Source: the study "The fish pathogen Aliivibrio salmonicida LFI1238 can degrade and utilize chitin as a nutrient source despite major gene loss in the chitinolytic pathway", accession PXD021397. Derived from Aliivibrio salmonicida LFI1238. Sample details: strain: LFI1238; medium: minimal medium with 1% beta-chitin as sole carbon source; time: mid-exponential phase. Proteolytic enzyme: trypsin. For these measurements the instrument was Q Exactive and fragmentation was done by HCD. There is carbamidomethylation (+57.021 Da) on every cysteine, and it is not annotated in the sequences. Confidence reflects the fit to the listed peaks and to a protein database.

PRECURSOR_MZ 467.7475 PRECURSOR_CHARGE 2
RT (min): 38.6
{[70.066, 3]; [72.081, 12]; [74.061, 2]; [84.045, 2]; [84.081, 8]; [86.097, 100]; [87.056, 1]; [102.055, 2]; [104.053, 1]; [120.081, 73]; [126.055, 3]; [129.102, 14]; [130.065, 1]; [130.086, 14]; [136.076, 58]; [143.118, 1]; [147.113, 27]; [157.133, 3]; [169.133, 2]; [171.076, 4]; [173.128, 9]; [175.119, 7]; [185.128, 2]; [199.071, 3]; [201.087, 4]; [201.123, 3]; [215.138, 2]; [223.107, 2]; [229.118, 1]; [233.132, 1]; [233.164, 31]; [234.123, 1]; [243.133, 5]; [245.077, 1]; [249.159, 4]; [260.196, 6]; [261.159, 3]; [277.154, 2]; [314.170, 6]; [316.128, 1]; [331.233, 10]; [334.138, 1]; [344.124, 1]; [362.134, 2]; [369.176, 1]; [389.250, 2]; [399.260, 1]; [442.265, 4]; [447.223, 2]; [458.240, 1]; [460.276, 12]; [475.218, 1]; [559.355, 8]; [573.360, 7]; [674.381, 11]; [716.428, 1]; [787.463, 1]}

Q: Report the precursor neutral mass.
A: The calculation (m/z − 1.00728) × 2 returns 933.480 Da.

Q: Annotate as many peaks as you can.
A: {"a1": 84.05, "K-17 immonium": 84.08, "L/I immonium": 86.10, "E immonium": 102.06, "y1-18": 129.10, "y1-17": 130.09, "Y immonium": 136.08, "y1": 147.11, "internal AI-28": 157.13, "a2": 171.08, "internal AI": 185.13, "b2": 199.07, "internal EA": 201.09, "internal LE-28": 215.14, "internal LE": 243.13, "internal YL-28": 249.16, "y2": 260.20, "internal YL": 277.15, "internal LEA": 314.17, "y3": 331.23, "a3": 334.14, "b3-18": 344.12, "b3": 362.13, "y4-18": 442.27, "a4": 447.22, "y4": 460.28, "b4": 475.22, "y5": 573.36}

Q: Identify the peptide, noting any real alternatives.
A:
1. (pyro)-QSYLEAIK: high
Probably mixed in: FLDGLTIR, 2+, precursor 467.77. Ions: y1 175.12, b2 261.16, y3 389.25, y5 559.36, y6 674.38, y7 787.46